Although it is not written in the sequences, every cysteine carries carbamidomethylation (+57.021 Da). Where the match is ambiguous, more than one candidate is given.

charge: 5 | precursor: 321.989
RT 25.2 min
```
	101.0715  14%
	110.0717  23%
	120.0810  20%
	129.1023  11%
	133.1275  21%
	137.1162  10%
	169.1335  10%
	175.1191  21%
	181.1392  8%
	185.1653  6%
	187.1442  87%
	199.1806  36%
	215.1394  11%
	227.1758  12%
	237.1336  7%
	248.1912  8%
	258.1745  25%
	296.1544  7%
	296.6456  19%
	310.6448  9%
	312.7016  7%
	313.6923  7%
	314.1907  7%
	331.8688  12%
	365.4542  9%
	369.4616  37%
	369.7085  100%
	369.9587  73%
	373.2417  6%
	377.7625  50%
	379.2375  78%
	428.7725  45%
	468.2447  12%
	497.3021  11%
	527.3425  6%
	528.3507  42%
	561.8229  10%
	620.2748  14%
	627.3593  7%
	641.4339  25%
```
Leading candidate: LQNKEHVIEALRR, secure
Backbone bonds with an ion: 6 of 12 | Order taken from the database: L1-K4, I8-E9, A10-R12
What each peak is:
imm. Q 101.0715
imm. H 110.0717
y1 175.1191
y4²⁺ 258.1745
y5-H2O²⁺ 313.6923
y2-NH3 314.1907
y8³⁺ 331.8688
y6²⁺ 379.2375
y7²⁺ 428.7725
y8²⁺ 497.3021
y9²⁺ 561.8229
y5-NH3 627.3593

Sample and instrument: Sample source (organism): Homo sapiens. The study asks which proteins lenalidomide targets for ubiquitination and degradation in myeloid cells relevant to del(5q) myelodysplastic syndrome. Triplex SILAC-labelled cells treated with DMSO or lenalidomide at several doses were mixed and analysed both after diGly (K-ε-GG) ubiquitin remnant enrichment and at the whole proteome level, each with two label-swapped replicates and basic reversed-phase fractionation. Experimental condition: extract: whole proteome; method: triplex SILAC (light/medium/heavy), basic reversed-phase fractionation, Q Exactive; silac mix: light DMSO, medium lenalidomide 1 uM, heavy lenalidomide 10 uM; fraction: 06. Digestion protease: trypsin. Fragment ions were generated by HCD.